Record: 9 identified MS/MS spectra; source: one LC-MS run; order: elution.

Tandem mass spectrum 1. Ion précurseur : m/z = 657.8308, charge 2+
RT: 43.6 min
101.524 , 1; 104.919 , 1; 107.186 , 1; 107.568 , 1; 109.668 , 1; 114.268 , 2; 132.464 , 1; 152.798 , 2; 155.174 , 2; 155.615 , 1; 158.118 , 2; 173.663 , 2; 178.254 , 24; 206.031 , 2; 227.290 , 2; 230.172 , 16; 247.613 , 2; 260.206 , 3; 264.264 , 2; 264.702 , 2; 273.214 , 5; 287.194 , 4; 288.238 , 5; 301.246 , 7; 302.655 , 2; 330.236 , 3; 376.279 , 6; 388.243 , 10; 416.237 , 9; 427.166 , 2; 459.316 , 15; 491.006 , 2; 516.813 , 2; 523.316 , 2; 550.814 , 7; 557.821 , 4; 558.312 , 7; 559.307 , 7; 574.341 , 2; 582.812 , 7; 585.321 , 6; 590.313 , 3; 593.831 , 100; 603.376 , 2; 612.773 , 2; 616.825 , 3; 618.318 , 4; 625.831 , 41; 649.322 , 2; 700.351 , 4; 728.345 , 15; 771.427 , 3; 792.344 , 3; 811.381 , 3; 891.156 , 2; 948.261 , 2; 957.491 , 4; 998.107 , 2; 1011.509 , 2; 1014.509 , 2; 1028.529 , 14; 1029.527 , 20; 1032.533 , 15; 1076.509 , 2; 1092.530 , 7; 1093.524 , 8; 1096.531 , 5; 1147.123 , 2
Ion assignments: 376.28 is y(1) +K(tmt), 523.32 is y(2) +M(ox), 287.19 is b(1) +(tmt)-G, 416.24 is b(2) +E, 792.34 is b(5) +M(ox)ND, 459.32 is y(2)-64, 574.34 is y(3)-64, 728.35 is b(5)-64, 388.24 is a(2), 625.83 is prec-64^2, 649.32 is prec-17^2, 230.17 is cleaved tag
Assignment: (tmt)-GEM(ox)NDM(ox)K(tmt)
Est. probability: 90%
Calculated monoisotopic mass: 1313.6361 Da | Precursor mass error: +8.3 ppm | Explained intensity: 27% | Source protein: Ferrous iron transport protein B (Dhaf_3459, B8FQ16) | Residues the ladder does not order: M3-D5

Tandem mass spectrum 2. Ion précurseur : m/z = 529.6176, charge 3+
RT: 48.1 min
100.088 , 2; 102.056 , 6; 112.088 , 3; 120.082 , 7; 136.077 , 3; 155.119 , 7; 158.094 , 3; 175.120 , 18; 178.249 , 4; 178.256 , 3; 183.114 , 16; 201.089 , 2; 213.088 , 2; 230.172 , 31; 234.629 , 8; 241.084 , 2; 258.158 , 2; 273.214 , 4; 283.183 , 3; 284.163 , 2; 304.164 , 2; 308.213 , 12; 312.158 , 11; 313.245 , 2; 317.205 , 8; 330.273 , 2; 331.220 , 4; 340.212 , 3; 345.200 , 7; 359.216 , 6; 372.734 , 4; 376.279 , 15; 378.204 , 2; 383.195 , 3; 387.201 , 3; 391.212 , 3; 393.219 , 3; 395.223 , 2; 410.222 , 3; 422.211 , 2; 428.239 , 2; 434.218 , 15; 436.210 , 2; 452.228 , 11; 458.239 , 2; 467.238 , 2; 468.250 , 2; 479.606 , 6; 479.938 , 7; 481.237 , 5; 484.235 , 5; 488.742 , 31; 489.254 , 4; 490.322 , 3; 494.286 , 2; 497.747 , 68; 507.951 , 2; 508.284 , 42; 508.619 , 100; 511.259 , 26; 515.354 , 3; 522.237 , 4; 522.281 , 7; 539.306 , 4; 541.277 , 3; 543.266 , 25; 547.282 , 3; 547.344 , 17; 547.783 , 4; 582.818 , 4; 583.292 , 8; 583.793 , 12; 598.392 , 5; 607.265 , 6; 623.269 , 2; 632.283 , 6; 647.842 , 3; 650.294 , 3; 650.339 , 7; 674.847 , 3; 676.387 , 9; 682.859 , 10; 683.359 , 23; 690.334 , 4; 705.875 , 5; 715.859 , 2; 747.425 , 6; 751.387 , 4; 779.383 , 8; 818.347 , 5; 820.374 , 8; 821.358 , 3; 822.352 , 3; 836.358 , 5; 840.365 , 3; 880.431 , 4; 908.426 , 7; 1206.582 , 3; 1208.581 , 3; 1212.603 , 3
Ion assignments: 376.28 is y(1) +K(tmt), 340.21 is y(3)^2 +M(ox)R, 359.22 is b(1) +(tmt)-E, 522.28 is b(2) +Y, 650.34 is b(3) +Q, 779.38 is b(4) +E, 908.43 is b(5) +E, 515.35 is y(2)-17, 308.21 is y(3)-64^2, 331.22 is a(1), 494.29 is a(2), 751.39 is a(4), 880.43 is a(5), 508.28 is prec-64^3, 102.06 is immonium E, 112.09 is immonium R-17, 136.08 is immonium Y, 230.17 is cleaved tag
Assignment: (tmt)-EYQEEM(ox)RK(tmt)
Est. probability: 90%
Calculated monoisotopic mass: 1585.8176 Da | Precursor mass error: +8.4 ppm | Explained intensity: 21% | Source protein: ATP synthase subunit b (atpF, Q24MN7) | Residues the ladder does not order: M6-R7

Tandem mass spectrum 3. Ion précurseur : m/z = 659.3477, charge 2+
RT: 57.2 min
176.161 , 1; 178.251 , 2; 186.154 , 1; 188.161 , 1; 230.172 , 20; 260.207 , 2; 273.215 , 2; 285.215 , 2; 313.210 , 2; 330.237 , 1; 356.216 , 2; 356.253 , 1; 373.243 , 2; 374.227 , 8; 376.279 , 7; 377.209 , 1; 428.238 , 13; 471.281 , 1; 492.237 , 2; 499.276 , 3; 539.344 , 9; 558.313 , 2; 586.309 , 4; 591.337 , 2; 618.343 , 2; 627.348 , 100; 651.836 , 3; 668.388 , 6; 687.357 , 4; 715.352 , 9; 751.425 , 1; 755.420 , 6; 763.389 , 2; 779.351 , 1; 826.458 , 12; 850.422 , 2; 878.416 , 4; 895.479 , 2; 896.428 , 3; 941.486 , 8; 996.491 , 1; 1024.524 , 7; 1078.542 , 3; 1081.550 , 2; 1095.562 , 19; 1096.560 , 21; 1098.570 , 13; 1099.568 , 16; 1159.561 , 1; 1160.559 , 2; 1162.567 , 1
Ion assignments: 376.28 is y(1) +K(tmt), 539.34 is y(2) +Y, 668.39 is y(3) +E, 755.42 is y(4) +S, 826.46 is y(5) +A, 941.49 is y(6) +D, 377.21 is b(1) +(tmt)-M(ox), 492.24 is b(2) +D, 779.35 is b(5) +ASE, 428.24 is b(2)-64, 499.28 is b(3)-64, 586.31 is b(4)-64, 715.35 is b(5)-64, 878.42 is b(6)-64, 627.35 is prec-64^2, 230.17 is cleaved tag
Assignment: (tmt)-M(ox)DASEYK(tmt)
Est. probability: 90%
Calculated monoisotopic mass: 1316.6688 Da | Precursor mass error: +9.1 ppm | Explained intensity: 60% | Source protein: site-specific DNA-methyltransferase (adenine-specific) (Dhaf_3954, B8FSH9) | Residues the ladder does not order: none

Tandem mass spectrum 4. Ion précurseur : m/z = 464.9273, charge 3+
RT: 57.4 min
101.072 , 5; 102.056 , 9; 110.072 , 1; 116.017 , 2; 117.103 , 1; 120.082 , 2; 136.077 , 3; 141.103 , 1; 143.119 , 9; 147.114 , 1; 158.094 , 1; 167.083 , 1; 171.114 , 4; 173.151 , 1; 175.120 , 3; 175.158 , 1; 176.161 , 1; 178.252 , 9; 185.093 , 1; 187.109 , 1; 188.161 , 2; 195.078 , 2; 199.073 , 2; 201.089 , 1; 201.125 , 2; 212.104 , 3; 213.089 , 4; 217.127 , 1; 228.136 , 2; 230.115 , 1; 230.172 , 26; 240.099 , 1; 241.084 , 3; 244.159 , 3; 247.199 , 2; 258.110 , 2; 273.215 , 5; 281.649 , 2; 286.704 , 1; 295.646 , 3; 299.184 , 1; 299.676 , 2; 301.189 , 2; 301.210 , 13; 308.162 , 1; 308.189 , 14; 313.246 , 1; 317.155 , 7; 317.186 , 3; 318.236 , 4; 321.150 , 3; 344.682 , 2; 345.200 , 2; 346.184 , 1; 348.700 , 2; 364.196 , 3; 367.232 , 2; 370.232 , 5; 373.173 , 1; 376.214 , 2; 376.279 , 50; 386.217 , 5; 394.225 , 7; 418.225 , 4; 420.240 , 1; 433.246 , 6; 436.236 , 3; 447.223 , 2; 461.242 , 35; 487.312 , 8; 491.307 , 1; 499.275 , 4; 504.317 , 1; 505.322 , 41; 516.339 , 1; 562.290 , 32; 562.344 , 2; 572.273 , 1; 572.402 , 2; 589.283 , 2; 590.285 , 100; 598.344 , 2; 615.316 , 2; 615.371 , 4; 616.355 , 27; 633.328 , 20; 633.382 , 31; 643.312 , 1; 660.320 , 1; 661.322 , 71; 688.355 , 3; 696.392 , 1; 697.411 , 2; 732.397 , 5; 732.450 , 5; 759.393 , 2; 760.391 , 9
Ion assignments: 376.28 is y(1) +K(tmt), 505.32 is y(2) +E, 633.38 is y(3) +Q, 732.45 is y(4) +V, 301.21 is b(1) +(tmt)-A, 461.24 is b(2) +C(cam), 590.29 is b(3) +E, 661.32 is b(4) +A, 760.39 is b(5) +V, 487.31 is y(2)-18, 244.16 is y(2)-18^2, 615.37 is y(3)-18, 616.36 is y(3)-17, 308.19 is y(3)-18^2, 572.27 is b(3)-18, 643.31 is b(4)-18, 273.22 is a(1), 433.25 is a(2), 562.29 is a(3), 633.33 is a(4), 732.40 is a(5), 143.12 is internal-AV-28, 171.11 is internal-AV, 201.09 is internal-EA, 228.14 is internal-VQ, 230.12 is internal-QE-28, 240.10 is internal-QE-18, 258.11 is internal-QE, 101.07 is immonium Q, 102.06 is immonium E, 230.17 is cleaved tag
Assignment: (tmt)-AC(cam)EAVQEK(tmt)
Est. probability: 99%
Calculated monoisotopic mass: 1391.7484 Da | Precursor mass error: +8.3 ppm | Explained intensity: 78% | Source protein: Formylmethanofuran dehydrogenase subunit E region (Dhaf_0346, B8G1P0) | Residues the ladder does not order: none

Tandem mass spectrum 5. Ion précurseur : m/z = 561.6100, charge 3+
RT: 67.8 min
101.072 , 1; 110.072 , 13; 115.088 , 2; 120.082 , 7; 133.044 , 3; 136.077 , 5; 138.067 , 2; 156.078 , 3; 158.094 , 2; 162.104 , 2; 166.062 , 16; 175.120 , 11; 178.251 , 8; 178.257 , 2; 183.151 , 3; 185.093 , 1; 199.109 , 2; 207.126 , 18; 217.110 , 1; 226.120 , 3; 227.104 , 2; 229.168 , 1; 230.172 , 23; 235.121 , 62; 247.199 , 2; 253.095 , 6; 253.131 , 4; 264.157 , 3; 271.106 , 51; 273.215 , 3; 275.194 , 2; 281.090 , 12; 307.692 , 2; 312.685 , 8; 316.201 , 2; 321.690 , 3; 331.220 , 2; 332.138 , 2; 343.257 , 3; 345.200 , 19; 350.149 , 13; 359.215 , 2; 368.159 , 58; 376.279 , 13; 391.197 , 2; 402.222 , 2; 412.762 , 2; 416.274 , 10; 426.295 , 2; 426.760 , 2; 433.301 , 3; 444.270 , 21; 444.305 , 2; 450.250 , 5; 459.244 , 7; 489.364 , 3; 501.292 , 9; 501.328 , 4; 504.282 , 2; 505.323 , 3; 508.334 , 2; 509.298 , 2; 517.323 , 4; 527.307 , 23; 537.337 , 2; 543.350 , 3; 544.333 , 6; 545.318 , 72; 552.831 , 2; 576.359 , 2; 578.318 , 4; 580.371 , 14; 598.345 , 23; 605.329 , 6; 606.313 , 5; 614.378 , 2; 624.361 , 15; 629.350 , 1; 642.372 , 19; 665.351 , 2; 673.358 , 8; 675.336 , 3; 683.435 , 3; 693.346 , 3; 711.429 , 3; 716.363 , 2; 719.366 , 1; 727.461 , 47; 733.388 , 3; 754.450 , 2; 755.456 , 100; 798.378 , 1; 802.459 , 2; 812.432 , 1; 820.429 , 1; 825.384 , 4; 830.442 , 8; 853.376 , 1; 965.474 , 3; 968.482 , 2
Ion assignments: 175.12 is y(1) +R, 391.20 is y(3) +SE, 504.28 is y(4) +I, 605.33 is y(5) +T, 733.39 is y(6) +Q, 830.44 is y(7) +P, 402.22 is b(2) +(tmt)-GD, 459.24 is b(3) +G, 606.31 is b(4) +F, 693.35 is b(5) +S, 853.38 is b(6) +C(cam), 158.09 is y(1)-17, 716.36 is y(6)-17, 812.43 is y(7)-18, 675.34 is b(5)-18, 578.32 is a(4), 665.35 is a(5), 825.38 is a(6), 101.07 is immonium Q, 120.08 is immonium F, 133.04 is immonium C(cam), 230.17 is cleaved tag
Assignment: (tmt)-GDGFSC(cam)PQTISER
Est. probability: 90%
Calculated monoisotopic mass: 1681.7933 Da | Precursor mass error: +8.8 ppm | Explained intensity: 12% | Source protein: Alkyl hydroperoxide reductase F subunit (Dhaf_0477, B8FTZ5) | Residues the ladder does not order: G1-D2, S11-E12

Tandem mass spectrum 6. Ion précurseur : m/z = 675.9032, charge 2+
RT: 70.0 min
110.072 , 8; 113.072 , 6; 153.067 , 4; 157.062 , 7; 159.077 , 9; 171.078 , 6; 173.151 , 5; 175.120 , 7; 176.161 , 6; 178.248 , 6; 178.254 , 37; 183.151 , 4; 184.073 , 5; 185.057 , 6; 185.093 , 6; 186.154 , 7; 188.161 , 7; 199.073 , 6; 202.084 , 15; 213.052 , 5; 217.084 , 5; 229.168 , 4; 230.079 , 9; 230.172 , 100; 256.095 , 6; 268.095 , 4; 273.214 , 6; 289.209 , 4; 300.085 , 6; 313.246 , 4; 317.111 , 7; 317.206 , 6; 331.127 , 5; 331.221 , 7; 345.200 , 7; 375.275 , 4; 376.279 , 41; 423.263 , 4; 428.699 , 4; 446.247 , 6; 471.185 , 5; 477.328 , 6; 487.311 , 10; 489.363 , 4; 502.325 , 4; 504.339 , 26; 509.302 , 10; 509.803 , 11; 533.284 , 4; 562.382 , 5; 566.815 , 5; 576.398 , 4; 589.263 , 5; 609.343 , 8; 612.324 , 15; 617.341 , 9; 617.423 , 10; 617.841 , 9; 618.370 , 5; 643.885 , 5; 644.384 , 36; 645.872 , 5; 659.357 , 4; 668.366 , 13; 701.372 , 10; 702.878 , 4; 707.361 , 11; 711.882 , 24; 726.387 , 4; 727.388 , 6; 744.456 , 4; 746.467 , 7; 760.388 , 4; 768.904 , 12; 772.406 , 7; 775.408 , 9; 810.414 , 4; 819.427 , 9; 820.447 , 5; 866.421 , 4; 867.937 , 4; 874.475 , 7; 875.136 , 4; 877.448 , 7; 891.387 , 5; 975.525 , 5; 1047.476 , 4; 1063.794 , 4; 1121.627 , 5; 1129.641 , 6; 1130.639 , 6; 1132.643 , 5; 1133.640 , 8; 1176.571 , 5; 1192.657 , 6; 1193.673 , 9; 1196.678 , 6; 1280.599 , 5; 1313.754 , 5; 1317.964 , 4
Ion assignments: 376.28 is y(1) +K(tmt), 477.33 is y(2) +T, 576.40 is y(3) +V, 317.21 is b(1) +(tmt)-S, 446.25 is b(2) +E, 533.28 is b(3) +S, 775.41 is b(5) +LE, 874.48 is b(6) +V, 975.53 is b(7) +T, 289.21 is a(1), 230.17 is cleaved tag
Assignment: (tmt)-SESLEVTK(tmt)
Est. probability: 90%
Calculated monoisotopic mass: 1349.7808 Da | Precursor mass error: +8.2 ppm | Explained intensity: 22% | Source protein: Mg chelatase, subunit ChlI (Dhaf_3733, B8FRI9) | Residues the ladder does not order: L4-E5

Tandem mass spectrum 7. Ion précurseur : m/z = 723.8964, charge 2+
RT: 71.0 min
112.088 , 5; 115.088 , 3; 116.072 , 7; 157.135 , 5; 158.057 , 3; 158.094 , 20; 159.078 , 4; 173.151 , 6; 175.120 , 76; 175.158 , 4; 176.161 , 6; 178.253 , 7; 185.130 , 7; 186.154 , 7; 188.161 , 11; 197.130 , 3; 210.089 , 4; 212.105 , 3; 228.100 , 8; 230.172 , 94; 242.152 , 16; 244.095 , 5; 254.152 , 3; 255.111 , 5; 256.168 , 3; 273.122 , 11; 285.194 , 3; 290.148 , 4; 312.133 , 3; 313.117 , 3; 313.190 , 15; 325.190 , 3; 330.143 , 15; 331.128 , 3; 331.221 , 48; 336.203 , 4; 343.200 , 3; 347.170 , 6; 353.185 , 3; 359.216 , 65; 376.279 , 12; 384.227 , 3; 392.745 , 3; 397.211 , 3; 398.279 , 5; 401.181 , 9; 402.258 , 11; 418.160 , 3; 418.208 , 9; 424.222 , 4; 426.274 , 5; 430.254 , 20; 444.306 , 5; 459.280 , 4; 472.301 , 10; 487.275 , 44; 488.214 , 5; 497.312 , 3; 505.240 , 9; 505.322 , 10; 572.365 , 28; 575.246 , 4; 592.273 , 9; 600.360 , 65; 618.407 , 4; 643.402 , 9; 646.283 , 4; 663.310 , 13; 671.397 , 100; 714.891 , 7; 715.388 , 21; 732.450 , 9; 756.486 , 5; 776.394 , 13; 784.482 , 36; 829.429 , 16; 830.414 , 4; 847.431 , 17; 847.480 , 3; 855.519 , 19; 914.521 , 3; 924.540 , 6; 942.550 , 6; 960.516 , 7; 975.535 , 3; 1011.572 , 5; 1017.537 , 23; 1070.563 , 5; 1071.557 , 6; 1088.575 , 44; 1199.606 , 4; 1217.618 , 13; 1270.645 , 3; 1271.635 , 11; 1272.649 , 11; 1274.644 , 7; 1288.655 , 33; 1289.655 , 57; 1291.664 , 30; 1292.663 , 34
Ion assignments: 175.12 is y(1) +R, 290.15 is y(2) +D, 347.17 is y(3) +G, 418.21 is y(4) +A, 505.24 is y(5) +S, 592.27 is y(6) +S, 663.31 is y(7) +A, 776.39 is y(8) +L, 847.43 is y(9) +A, 424.22 is y(9)^2, 960.52 is y(10) +L, 1017.54 is y(11) +G, 1088.58 is y(12) +A, 359.22 is b(1) +(tmt)-E, 430.25 is b(2) +A, 487.28 is b(3) +G, 600.36 is b(4) +L, 671.40 is b(5) +A, 784.48 is b(6) +L, 855.52 is b(7) +A, 942.55 is b(8) +S, 158.09 is y(1)-17, 273.12 is y(2)-17, 330.14 is y(3)-17, 401.18 is y(4)-17, 488.21 is y(5)-17, 575.25 is y(6)-17, 646.28 is y(7)-17, 829.43 is y(9)-18, 830.41 is y(9)-17, 1070.56 is y(12)-18, 1071.56 is y(12)-17, 924.54 is b(8)-18, 1011.57 is b(9)-18, 331.22 is a(1), 402.26 is a(2), 459.28 is a(3), 572.37 is a(4), 643.40 is a(5), 756.49 is a(6), 714.89 is prec-18^2, 715.39 is prec-17^2, 157.14 is internal-LA-28, 159.08 is internal-AS, 185.13 is internal-LA, 242.15 is internal-AGL, 244.10 is internal-AGD, 256.17 is internal-ALA, 313.19 is internal-AGLA, 331.13 is internal-SAGD, 343.20 is internal-ALAS, 112.09 is immonium R-17, 230.17 is cleaved tag
Assignment: (tmt)-EAGLALASSAGDR
Est. probability: 99%
Calculated monoisotopic mass: 1445.7677 Da | Precursor mass error: +7.3 ppm | Explained intensity: 72% | Source protein: Citrate transporter (Dhaf_1314, B8G252) | Residues the ladder does not order: none
Probably mixed in: (tmt)-ELQDNIEK(tmt)/2 at m/z 723.92, with 376.28 is y(1), 472.30 is b(2), 505.32 is y(2), 618.41 is y(3), 732.45 is y(4), 847.48 is y(5), 975.54 is y(6)

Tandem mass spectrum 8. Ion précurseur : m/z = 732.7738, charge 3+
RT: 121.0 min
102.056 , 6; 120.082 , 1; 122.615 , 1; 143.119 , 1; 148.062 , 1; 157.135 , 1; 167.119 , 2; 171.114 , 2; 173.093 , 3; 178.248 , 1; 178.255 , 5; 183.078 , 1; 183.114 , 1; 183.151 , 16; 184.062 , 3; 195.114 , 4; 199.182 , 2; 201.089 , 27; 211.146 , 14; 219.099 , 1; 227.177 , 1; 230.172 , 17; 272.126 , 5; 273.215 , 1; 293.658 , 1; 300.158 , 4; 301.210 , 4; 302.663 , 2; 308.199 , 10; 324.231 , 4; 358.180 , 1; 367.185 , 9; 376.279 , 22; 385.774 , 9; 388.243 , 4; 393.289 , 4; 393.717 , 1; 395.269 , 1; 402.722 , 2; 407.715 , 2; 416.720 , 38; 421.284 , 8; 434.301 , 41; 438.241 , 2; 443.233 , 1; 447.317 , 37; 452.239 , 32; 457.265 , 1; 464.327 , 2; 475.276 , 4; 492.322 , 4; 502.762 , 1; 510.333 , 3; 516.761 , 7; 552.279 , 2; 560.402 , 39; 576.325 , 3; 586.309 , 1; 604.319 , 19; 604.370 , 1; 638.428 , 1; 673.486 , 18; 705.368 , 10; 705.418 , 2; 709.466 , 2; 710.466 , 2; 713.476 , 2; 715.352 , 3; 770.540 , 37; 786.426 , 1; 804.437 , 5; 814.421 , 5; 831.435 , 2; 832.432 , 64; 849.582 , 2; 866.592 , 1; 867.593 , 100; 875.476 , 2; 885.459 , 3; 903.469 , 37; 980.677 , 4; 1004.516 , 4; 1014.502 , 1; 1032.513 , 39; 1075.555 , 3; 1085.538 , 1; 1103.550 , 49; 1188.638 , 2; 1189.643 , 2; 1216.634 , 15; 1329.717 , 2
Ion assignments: 376.28 is y(1) +K(tmt), 447.32 is y(2) +A, 560.40 is y(3) +L, 673.49 is y(4) +L, 770.54 is y(5) +P, 385.77 is y(5)^2, 867.59 is y(6) +P, 434.30 is y(6)^2, 980.68 is y(7) +L, 301.21 is b(1) +(tmt)-A, 388.24 is b(2) +S, 475.28 is b(3) +S, 604.32 is b(4) +E, 832.43 is b(6) +EV, 903.47 is b(7) +A, 1032.51 is b(8) +E, 1103.55 is b(9) +A, 1216.63 is b(10) +L, 1329.72 is b(11) +L, 457.27 is b(3)-18, 586.31 is b(4)-18, 715.35 is b(5)-18, 814.42 is b(6)-18, 885.46 is b(7)-18, 1014.50 is b(8)-18, 1085.54 is b(9)-18, 273.22 is a(1), 576.33 is a(4), 804.44 is a(6), 875.48 is a(7), 1004.52 is a(8), 1075.56 is a(9), 1188.64 is a(10), 143.12 is internal-VA-28, 167.12 is internal-PP-28, 171.11 is internal-VA, 173.09 is internal-AE-28, 183.08 is internal-AE-18, 183.15 is internal-LP-28, 195.11 is internal-PP, 199.18 is internal-LL-28, 201.09 is internal-AE, 211.15 is internal-LP, 227.18 is internal-LL, 272.13 is internal-AEA, 300.16 is internal-EVA, 308.20 is internal-LPP, 324.23 is internal-LLP, 395.27 is internal-ALLP, 421.28 is internal-LLPP, 492.32 is internal-PPLLA, 102.06 is immonium E, 230.17 is cleaved tag, 1189.64 is a(10) 13C
Assignment: (tmt)-ASSEEVAEALLPPLLAK(tmt)
Est. probability: 99%
Calculated monoisotopic mass: 2195.2819 Da | Precursor mass error: +8.0 ppm | Explained intensity: 83% | Source protein: UPF0340 protein Dhaf_4827 (Dhaf_4827, B8FZ70) | Residues the ladder does not order: E5-V6

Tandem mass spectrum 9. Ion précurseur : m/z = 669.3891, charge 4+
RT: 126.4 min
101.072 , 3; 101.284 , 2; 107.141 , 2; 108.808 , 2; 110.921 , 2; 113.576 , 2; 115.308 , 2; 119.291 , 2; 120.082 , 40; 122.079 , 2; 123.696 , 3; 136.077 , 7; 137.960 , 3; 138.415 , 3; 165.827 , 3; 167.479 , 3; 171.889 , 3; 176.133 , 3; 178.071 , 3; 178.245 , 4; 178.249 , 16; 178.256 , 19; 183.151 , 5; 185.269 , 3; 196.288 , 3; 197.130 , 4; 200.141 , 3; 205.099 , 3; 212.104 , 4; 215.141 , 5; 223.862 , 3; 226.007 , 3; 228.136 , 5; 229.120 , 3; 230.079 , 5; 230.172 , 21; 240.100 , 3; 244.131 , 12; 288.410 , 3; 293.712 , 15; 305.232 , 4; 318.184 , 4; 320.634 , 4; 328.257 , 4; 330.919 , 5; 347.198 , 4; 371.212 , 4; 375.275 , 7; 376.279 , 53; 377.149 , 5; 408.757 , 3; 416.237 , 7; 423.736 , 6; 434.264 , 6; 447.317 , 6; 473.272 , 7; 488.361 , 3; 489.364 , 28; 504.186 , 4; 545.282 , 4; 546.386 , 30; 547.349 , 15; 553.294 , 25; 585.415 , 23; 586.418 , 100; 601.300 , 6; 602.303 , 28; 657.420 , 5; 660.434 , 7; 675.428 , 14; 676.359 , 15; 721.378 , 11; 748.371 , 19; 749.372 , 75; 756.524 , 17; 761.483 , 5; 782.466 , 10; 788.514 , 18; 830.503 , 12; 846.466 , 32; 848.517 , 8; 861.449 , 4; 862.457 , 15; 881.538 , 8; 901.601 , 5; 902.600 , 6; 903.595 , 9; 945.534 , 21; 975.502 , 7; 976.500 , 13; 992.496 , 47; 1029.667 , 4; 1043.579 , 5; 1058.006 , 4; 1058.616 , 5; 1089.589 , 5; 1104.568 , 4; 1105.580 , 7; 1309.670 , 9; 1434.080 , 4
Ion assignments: 376.28 is y(1) +K(tmt), 489.36 is y(2) +L, 546.39 is y(3) +G, 675.43 is y(4) +E, 788.51 is y(5) +I, 901.60 is y(6) +I, 1029.67 is y(7) +Q, 676.36 is b(4), 846.47 is b(6) +IG, 945.53 is b(7) +V, 1058.62 is b(8) +L, 657.42 is y(4)-18, 782.47 is b(6)-64, 881.54 is b(7)-64, 101.07 is immonium Q, 230.17 is cleaved tag
Assignment: (tmt)-M(ox)LGEIGVLTSAEAQQIIEGLK(tmt)
Est. probability: 99%
Calculated monoisotopic mass: 2673.5028 Da | Precursor mass error: +9.1 ppm | Explained intensity: 26% | Source protein: Argininosuccinate lyase (argH, B8FWX3) | Residues the ladder does not order: M1-E4, I5-G6, T9-Q14

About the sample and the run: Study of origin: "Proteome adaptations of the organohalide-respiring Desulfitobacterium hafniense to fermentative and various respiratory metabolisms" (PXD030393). The sample was sourced from Desulfitobacterium hafniense DCB-2. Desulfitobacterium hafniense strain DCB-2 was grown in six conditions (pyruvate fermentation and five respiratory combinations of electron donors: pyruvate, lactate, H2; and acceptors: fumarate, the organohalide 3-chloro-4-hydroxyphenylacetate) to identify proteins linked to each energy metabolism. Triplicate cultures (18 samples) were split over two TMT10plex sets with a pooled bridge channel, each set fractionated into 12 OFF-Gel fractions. Experimental condition: strain: DCB-2; material: cells; extract: OFF-Gel peptide fraction; fraction: 01. Digestion protease: trypsin. MS instrument: Orbitrap Fusion Lumos | fragmentation: HCD.